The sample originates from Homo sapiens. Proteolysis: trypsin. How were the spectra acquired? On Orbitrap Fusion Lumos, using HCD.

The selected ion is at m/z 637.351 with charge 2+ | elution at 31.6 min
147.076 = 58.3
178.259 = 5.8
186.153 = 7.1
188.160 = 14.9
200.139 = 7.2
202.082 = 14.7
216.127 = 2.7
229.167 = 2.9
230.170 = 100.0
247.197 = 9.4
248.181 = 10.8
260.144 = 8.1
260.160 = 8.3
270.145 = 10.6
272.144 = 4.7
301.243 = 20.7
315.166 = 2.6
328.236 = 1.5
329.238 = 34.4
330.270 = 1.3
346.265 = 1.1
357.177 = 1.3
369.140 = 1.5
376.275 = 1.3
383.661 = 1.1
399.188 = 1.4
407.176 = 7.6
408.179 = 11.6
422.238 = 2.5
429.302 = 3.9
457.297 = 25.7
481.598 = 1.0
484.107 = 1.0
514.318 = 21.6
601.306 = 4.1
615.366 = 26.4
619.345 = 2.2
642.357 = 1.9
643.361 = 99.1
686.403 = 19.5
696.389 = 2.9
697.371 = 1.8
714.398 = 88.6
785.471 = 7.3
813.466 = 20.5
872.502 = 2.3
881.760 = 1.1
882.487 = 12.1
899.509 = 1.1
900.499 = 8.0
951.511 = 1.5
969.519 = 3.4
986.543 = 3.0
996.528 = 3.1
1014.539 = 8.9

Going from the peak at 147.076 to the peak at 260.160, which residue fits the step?
The difference is 113.084, which corresponds to leucine or isoleucine (L/I), residue mass 113.084.

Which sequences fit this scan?
[+229.1629]-VQGEAVSNIQ, probability 99%

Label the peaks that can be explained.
{"y1": 147.076, "int(SN)": 202.082, "whole tag": 230.170, "y2": 260.160, "a1": 301.243, "int(SNI)": 315.166, "b1": 329.238, "y3-NH3": 357.177, "a2": 429.302, "b2": 457.297, "b3": 514.318, "a4": 615.366, "b4": 643.361, "a5": 686.403, "b5-H2O": 696.389, "b5-NH3": 697.371, "b5": 714.398, "a6": 785.471, "b6": 813.466, "a7": 872.502, "b7-H2O": 882.487, "b7": 900.499, "a8": 986.543, "b8-H2O": 996.528, "b8": 1014.539}